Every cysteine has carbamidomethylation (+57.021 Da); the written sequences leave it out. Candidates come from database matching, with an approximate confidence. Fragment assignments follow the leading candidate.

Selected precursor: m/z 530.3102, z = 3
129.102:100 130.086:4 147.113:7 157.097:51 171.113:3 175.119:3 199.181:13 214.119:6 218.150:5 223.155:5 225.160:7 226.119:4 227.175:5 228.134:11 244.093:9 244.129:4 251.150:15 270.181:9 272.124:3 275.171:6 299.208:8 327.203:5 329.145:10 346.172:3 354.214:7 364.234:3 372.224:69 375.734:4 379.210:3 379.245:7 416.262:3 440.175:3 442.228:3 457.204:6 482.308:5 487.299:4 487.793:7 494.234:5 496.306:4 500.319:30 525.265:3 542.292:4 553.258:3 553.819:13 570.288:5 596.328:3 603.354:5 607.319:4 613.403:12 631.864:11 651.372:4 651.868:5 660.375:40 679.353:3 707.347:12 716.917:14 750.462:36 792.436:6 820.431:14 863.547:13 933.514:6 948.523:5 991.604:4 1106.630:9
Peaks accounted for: {"y1": 147.113, "y2": 218.150, "y3": 275.171, "y4": 372.224, "y5": 500.319, "y6": 613.403, "y7": 750.462, "y7^2": 375.734, "y8": 863.547, "y9": 991.604, "y9^2": 496.306, "y10": 1106.630, "y10^2": 553.819, "y11^2": 603.354, "y12^2": 631.864, "y13^2": 660.375, "y14^2": 716.917, "b1": 157.097, "b2": 270.181, "b3": 327.203, "y1-17": 130.086, "y4-18": 354.214, "y9-17^2": 487.793, "y13-18^2": 651.372, "y13-17^2": 651.868, "a1": 129.102, "a3": 299.208, "int. LG": 171.113, "int. GGV": 214.119, "int. IH-28": 223.155, "int. PGA": 226.119, "int. LGG": 228.134, "int. DQ": 244.093, "int. IH": 251.150, "int. GVD": 272.124, "int. GGVD": 329.145, "int. IHI": 364.234, "int. QIH": 379.210, "int. HIK": 379.245, "int. DQIH": 494.234}
Suggested sequence: [+43.0058]-ILGGVDQIHIKPGAK [99%]
Modified residues: carbamylation on the N-terminus
Elemental formula: C71H121N21O20
From protein: rRNA 2'-O-methyltransferase fibrillarin (FBL, P22087)
Position in protein: 148-162
Measured neutral mass: 1587.909 Da
Order taken from the database: none

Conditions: Species: Homo sapiens. Sample conditions: clinical group: histologically normal; time: adult; material: CD4+ T cells; extract: basic reversed-phase peptide fractionation; method: basic reversed-phase fractionation, LTQ Orbitrap Elite; fraction: 15. Peptide fragmentation: HCD.